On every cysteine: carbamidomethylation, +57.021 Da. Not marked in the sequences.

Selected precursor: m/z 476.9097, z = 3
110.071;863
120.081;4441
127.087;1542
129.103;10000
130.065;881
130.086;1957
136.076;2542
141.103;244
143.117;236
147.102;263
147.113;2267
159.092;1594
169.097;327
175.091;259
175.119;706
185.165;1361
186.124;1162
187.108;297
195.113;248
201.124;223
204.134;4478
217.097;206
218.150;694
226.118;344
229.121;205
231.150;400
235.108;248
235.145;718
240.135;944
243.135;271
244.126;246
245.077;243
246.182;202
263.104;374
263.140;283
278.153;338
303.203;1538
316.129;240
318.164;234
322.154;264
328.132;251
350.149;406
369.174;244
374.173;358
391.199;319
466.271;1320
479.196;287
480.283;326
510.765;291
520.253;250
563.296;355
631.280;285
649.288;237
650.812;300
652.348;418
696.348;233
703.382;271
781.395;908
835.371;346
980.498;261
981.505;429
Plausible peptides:
1. KFDEKEWYVGK	confident
Explained intensity: 72% | Cleavages seen: 8 of 10 | Organism: Solanum lycopersicum | Stretches of unproven order: F2-D3, E4-K5
Labelled peaks:
147.11 → y1
204.13 → y2
303.20 → y3
466.27 → y4
652.35 → y5
781.40 → y6
650.81 → y10++
391.20 → b3
129.10 → y1-H2O
130.09 → y1-NH3
186.12 → y2-H2O
187.11 → y2-NH3
318.16 → y5-NH3++
510.77 → y8-H2O++
374.17 → b3-NH3
235.11 → internal-FD-CO
235.15 → internal-YV-CO
245.08 → internal-DE
263.10 → internal-FD
263.14 → internal-YV
316.13 → internal-EW
322.15 → internal-WY-CO
350.15 → internal-WY
479.20 → internal-EWY
120.08 → imm. F
136.08 → imm. Y
159.09 → imm. W

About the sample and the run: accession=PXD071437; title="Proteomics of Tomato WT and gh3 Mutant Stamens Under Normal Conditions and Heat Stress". The biological material was derived from Solanum lycopersicum. For digestion, trypsin was used. MS/MS acquired on Q Exactive.